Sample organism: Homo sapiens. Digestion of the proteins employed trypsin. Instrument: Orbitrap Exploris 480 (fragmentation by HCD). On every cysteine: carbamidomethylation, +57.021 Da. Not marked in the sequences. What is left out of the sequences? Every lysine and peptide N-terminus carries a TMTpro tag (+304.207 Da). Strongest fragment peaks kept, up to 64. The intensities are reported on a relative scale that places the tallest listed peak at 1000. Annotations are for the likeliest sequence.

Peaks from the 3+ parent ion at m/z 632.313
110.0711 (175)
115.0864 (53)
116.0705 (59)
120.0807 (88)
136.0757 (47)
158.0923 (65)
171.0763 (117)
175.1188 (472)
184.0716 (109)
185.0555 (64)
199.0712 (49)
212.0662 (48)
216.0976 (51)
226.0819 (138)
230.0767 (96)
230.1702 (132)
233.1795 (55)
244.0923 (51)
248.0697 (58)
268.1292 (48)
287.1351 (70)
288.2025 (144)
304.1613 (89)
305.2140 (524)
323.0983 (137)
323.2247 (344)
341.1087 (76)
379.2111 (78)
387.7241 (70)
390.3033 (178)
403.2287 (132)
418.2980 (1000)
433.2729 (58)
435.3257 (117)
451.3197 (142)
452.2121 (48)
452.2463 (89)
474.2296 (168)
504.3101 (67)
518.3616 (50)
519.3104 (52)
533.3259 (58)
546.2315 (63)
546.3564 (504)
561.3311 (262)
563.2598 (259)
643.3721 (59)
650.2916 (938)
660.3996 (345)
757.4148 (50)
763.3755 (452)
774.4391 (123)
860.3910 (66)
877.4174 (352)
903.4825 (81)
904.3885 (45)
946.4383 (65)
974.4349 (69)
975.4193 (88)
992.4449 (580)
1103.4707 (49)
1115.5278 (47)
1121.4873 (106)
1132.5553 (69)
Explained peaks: {"175.1188": "y_1", "304.1613": "y_2", "403.2287": "y_3", "563.2598": "y_4", "650.2916": "y_5", "763.3755": "y_6", "877.4174": "y_7", "992.4449": "y_8", "1121.4873": "y_9", "418.2980": "b_1", "546.3564": "b_2", "660.3996": "b_3", "774.4391": "b_4", "903.4825": "b_5", "1132.5553": "b_7", "158.0923": "y_1-17", "287.1351": "y_2-17", "546.2315": "y_4-17", "860.3910": "y_7-17", "974.4349": "y_8-18", "975.4193": "y_8-17", "1103.4707": "y_9-18", "643.3721": "b_3-17", "757.4148": "b_4-17", "1115.5278": "b_7-17", "390.3033": "a_1", "518.3616": "a_2", "216.0976": "internal NE-28", "226.0819": "internal NE-18", "230.0767": "internal N(deam)N", "244.0923": "internal NE", "248.0697": "internal SC", "305.2140": "intact tag"}
Candidate: LQNNEN(deam)NISCVER (95%)
Mods: deamidation on N6; Formula: C70[13C]7H128N22[15N]2O29S; Share of listed intensity explained: 70%; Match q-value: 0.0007